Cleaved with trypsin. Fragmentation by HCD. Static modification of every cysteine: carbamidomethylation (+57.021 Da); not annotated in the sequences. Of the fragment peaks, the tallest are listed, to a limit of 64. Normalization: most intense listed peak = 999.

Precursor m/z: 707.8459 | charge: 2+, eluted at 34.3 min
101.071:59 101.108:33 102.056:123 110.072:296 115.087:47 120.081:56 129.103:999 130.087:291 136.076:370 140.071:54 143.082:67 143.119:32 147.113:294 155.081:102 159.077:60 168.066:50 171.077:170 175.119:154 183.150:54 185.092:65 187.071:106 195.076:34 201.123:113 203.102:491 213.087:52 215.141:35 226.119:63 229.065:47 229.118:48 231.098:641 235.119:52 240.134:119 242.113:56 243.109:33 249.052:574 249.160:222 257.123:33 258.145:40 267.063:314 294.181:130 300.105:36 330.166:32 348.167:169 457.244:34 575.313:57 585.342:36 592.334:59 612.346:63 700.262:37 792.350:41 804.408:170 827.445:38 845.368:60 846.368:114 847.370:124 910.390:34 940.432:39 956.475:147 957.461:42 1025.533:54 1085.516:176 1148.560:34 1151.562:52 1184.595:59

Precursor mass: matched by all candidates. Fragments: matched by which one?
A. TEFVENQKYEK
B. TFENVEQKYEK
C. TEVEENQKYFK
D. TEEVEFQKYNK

C, i.e. TEVEENQKYFK.

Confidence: near certain, 99%
Interpreted peaks:
129.103	y1-H2O
231.098	b2
203.102	a2
136.076	immonium Y
147.113	y1
130.087	y1-NH3
1085.516	y8
956.475	y7
294.181	y2
102.056	immonium E
101.071	immonium Q
1184.595	y9
120.081	immonium F
213.087	b2-H2O
940.432	b8-H2O
827.445	y6
585.342	y4
457.244	y3
101.108	immonium K
330.166	b3